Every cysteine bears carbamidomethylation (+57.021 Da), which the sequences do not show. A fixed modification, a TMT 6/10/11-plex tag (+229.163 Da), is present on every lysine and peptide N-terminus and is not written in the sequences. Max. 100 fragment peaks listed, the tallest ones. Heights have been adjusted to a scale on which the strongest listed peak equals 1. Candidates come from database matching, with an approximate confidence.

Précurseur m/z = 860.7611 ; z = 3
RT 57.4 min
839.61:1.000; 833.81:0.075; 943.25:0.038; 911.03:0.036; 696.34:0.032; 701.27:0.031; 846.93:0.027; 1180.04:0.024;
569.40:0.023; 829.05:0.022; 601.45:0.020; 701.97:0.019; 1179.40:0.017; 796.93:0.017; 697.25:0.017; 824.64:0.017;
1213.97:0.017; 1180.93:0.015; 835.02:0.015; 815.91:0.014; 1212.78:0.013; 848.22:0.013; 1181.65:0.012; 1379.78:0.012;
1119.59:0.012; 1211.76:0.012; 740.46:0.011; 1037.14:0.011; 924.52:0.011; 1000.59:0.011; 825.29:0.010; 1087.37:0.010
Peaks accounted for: y11^2 = 829.05, y13^2 +VE = 943.25, b4 = 696.34, b10^2 = 701.27, b4 isotope = 697.25
Proposed peptides:
  LTHDVELNLDYEM(+15.99)YNSK plus a sodium ion in place of a proton (+21.982 Da), site not determined [40%]
  none of these [60%]

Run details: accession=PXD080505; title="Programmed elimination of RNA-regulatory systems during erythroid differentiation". Species listed for the study: Homo sapiens and Mus musculus. The peptides come from proteins digested with trypsin. Fragmented using CID. Fragments were measured at unit resolution, so match them within 0.5 m/z.